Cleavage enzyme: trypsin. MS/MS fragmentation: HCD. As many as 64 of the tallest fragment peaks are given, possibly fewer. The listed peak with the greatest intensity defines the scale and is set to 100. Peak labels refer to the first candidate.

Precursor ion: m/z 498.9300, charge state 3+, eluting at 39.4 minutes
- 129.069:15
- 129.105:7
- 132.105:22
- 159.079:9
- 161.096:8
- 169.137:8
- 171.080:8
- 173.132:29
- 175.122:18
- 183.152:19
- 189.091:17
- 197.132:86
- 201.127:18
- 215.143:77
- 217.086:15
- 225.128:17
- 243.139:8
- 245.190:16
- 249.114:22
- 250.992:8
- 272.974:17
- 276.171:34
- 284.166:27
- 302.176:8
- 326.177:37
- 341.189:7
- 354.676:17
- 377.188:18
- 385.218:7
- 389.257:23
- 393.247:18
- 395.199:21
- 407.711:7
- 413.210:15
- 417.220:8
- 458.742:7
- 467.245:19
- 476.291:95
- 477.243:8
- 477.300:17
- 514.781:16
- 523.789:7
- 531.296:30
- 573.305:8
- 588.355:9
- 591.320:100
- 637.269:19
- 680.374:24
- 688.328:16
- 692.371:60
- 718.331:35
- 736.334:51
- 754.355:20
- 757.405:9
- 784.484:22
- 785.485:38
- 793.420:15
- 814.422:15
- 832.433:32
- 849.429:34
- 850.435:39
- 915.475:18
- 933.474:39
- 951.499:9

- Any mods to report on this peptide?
  Yes. To report: deamidation on N10.

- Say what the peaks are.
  [(175.122, "y1"), (276.171, "y2"), (389.257, "y3"), (476.291, "y4"), (591.320, "y5"), (692.371, "y6"), (793.420, "y7"), (850.435, "y8"), (951.499, "y9"), (243.139, "b2"), (573.305, "y5-H2O"), (832.433, "y8-H2O"), (933.474, "y9-H2O"), (467.245, "y9-H2O²⁺"), (523.789, "y10-H2O²⁺"), (225.128, "b2-H2O"), (326.177, "b3-H2O"), (413.210, "b4-H2O"), (215.143, "a2"), (284.166, "internal ITS-H2O"), (302.176, "internal ITS")]

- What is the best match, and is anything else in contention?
  EITSLTGTTN(+0.98)SITR (99%)

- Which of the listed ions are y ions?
  y1, y2, y3, y4, y5, y6, y7, y8 and y9.

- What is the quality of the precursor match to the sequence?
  +7.3 ppm, based on a calculated m/z of 498.9264.

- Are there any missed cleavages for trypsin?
  No.